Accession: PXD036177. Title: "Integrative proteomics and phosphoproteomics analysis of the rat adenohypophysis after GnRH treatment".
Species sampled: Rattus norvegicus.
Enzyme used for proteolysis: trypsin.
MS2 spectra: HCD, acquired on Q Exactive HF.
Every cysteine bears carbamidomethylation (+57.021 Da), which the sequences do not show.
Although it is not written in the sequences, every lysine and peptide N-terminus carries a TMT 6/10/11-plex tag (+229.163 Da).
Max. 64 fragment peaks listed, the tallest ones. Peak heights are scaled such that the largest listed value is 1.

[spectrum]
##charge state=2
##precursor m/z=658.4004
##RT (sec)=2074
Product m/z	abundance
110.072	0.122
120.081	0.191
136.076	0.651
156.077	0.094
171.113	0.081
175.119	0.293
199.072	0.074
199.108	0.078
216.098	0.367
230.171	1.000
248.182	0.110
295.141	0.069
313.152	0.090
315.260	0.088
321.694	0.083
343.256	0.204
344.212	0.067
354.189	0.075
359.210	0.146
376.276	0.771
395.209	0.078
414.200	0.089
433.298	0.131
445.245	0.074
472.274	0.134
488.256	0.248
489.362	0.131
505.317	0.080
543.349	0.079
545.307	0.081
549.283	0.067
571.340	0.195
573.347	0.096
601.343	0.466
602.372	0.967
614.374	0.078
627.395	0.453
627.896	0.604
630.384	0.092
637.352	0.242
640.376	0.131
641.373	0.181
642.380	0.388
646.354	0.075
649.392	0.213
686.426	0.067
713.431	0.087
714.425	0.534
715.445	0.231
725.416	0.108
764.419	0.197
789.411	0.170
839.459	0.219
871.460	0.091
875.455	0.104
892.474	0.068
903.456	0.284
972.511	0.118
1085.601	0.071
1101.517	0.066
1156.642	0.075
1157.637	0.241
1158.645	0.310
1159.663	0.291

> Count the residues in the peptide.
Number of residues: 7.

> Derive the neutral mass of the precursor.
Take the m/z, subtract 1.00728, multiply what remains by 2, and you get 1314.786 Da.

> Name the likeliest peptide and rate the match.
EELIPEK (0.95) / EELLPEK (0.05)
Mass alone cannot separate the I and L versions.

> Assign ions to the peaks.
376.276 → y1
505.317 → y2
602.372 → y3
715.445 → y4
359.210 → b1
488.256 → b2
601.343 → b3
714.425 → b4
573.347 → a3
686.426 → a4
649.392 → parent-H2O^2+
230.171 → cleaved tag

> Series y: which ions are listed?
y1, y2, y3 and y4.